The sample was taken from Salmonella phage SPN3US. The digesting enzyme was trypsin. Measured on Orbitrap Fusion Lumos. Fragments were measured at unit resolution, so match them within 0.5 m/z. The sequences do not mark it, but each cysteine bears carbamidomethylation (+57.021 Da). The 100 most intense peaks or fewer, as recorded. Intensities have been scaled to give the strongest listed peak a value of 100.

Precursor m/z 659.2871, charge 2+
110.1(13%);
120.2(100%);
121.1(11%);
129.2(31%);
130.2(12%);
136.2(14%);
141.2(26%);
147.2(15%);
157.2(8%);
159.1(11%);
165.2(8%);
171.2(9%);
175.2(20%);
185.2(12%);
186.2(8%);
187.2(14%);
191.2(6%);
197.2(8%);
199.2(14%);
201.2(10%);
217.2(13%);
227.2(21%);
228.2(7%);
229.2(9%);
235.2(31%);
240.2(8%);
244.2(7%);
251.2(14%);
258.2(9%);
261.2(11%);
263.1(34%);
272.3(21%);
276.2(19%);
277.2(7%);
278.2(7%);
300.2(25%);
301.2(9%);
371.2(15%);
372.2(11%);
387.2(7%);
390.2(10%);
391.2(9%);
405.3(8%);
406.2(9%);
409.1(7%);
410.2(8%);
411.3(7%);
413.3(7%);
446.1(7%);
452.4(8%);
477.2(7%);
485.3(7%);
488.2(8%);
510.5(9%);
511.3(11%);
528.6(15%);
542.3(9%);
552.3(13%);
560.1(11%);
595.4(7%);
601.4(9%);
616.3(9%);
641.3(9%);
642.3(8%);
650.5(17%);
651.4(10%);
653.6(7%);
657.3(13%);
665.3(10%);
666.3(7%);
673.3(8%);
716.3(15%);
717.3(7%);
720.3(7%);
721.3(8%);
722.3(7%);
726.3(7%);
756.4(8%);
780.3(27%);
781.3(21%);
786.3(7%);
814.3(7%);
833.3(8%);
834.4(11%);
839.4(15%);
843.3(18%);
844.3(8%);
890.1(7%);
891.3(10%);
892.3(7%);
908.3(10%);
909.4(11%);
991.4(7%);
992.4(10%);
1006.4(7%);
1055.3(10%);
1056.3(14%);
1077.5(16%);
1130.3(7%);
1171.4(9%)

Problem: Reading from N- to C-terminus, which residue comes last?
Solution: The residue is lysine (K).

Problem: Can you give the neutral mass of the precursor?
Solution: Multiplying (m/z − 1.00728) by 2 gives a neutral mass of 1316.560 Da.

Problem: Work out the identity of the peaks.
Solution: 147.2 y1, 276.2 y2, 405.3 y3, 552.3 y4, 665.3 y5, 780.3 y6, 908.3 y7, 1055.3 y8, 528.6 y8++, 263.1 b2, 410.2 b3, 1171.4 b9, 129.2 y1-H2O, 258.2 y2-H2O, 387.2 y3-H2O, 235.2 a2, 650.5 prec-H2O++

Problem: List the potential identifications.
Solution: FDFQDLM[+15.9949]EEK [99%]

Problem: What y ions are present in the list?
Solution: y1, y2, y3, y4, y5, y6, y7 and y8.

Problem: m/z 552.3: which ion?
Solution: m/z 552.3 is assigned as y4, that is, the last 4 residues (MEEK), charge 1+.

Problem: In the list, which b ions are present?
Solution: b2, b3 and b9.

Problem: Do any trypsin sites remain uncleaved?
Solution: Zero missed sites.